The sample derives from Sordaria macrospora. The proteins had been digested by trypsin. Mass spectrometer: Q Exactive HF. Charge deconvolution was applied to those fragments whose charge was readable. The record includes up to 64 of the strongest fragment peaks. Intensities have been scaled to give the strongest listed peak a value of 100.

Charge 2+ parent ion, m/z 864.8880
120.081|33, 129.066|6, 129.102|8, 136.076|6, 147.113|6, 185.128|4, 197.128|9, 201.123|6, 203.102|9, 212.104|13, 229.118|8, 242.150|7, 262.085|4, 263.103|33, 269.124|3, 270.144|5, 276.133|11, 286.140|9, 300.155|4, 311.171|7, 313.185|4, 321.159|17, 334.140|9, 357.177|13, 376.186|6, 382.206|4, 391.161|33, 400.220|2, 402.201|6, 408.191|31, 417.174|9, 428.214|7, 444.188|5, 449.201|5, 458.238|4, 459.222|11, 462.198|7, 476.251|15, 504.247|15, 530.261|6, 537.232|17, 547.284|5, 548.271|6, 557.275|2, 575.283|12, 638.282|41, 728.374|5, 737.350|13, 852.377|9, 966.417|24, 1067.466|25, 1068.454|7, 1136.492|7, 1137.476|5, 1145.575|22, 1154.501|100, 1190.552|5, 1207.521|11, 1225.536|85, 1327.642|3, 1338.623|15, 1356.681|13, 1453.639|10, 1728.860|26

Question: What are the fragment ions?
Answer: 147.113 y1; 321.159 y2; 408.191 y3; 537.232 y4; 638.282 y5; 737.350 y6; 852.377 y7; 966.417 y8; 1067.466 y9; 1154.501 y10; 1225.536 y11; 1338.623 y12; 1453.639 y13; 129.066 b2; 276.133 b3; 391.161 b4; 504.247 b5; 575.283 b6; 129.102 y1-H2O; 1136.492 y10-H2O; 1137.476 y10-NH3; 1207.521 y11-H2O; 557.275 b6-H2O; 476.251 a5; 547.284 a6; 185.128 int. LA; 201.123 int. VT; 229.118 int. DL; 262.085 int. SC(pam); 263.103 int. FD; 300.155 int. DLA; 334.140 int. AFD; 376.186 int. FDL; 120.081 immonium F

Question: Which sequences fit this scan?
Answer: GAFDLASTNDVTESC(pam)K [90%]